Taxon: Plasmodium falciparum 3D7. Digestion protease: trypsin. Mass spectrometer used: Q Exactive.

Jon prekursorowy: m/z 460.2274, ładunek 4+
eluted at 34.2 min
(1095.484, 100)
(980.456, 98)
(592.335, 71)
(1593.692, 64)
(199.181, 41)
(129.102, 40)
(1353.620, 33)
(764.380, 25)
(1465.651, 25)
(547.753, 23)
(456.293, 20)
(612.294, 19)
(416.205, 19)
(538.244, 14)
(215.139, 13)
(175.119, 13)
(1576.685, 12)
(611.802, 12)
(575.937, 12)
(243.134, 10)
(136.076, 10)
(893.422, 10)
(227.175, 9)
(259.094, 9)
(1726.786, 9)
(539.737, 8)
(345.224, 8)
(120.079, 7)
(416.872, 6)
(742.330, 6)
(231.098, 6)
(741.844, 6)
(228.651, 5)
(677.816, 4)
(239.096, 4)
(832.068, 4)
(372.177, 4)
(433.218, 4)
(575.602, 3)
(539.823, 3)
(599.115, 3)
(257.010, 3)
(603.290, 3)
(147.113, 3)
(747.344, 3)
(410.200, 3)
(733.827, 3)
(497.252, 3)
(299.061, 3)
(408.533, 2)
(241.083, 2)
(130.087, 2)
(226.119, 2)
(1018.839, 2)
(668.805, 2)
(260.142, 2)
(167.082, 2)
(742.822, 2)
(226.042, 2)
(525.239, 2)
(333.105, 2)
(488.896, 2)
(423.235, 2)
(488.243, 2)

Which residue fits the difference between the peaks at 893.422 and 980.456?
Measured gap 87.034 versus residue mass 87.032: a match to serine (S).

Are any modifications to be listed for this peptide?
The answer is no.

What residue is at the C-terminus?
R (arginine).

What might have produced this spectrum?
#1 LLEEMKNSEGDFNRR, probability 99%

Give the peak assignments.
175.119 y1, 592.335 y4, 764.380 y6, 893.422 y7, 980.456 y8, 547.753 y9^2, 611.802 y10^2, 1353.620 y11, 741.844 y12^2, 575.602 y14^3, 227.175 b2, 603.290 y10-17^2, 668.805 y11-17^2, 1465.651 y12-17, 1593.692 y13-18, 199.181 a2, 215.139 int. LE-28, 231.098 int. EE-28, 241.083 int. EE-18, 243.134 int. LE, 259.094 int. EE, 260.142 int. MK, 372.177 int. LEE, 120.079 F immonium

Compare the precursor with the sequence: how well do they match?
The calculated m/z comes out at 460.2270, for an error of +0.9 ppm.

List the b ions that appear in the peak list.
b2.

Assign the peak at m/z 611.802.
The peak at m/z 611.802 is the ion y10^2, which here means the last 10 residues (KNSEGDFNRR), charge 2+.